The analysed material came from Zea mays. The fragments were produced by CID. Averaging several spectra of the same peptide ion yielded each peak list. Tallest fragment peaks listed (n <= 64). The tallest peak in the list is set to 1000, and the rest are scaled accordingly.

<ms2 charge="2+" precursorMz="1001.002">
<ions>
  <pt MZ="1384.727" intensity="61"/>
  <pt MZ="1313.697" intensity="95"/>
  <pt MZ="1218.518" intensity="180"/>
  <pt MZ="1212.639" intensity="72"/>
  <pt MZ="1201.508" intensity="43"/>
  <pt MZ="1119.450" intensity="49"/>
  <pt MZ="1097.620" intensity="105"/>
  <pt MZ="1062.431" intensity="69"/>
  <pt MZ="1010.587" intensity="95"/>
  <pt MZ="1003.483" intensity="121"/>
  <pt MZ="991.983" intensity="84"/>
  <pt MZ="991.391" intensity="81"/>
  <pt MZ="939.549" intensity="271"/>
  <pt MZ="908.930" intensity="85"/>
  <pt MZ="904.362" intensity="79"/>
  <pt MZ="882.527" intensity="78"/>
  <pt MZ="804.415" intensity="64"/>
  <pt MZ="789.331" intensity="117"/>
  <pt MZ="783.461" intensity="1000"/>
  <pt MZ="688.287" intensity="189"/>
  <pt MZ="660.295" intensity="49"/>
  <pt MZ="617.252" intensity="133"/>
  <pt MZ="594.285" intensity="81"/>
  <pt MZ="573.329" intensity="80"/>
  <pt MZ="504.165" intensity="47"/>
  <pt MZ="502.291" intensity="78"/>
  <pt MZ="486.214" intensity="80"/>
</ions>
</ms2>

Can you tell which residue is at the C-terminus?
It is arginine (R).

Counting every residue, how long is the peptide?
20 amino acid residues.

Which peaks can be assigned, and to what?
486.21 b_5 | 502.29 y_4 | 573.33 y_5 | 617.25 b_6 | 660.30 a_7 | 688.29 b_7 | 783.46 y_7 | 789.33 b_8 | 882.53 y_8 | 904.36 b_9 | 908.93 y_18 2+ | 939.55 y_9 | 991.39 b_10 | 991.98 precursor-H2O 2+ | 1010.59 y_10 | 1062.43 b_11 | 1097.62 y_11 | 1119.45 b_12 | 1212.64 y_12 | 1218.52 b_13 | 1313.70 y_13 | 1384.73 y_14

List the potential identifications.
1. ALEGDMATDSAGVPLADVLR - secure, 99%

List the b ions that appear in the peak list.
b5, b6, b7, b8, b9, b10, b11, b12 and b13.

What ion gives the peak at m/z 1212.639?
The signal at m/z 1212.639 is annotated y_12: the last 12 residues (DSAGVPLADVLR), charge 1+.

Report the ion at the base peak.
That peak, m/z 783.461, is y_7: the last 7 residues (PLADVLR), charge 1+.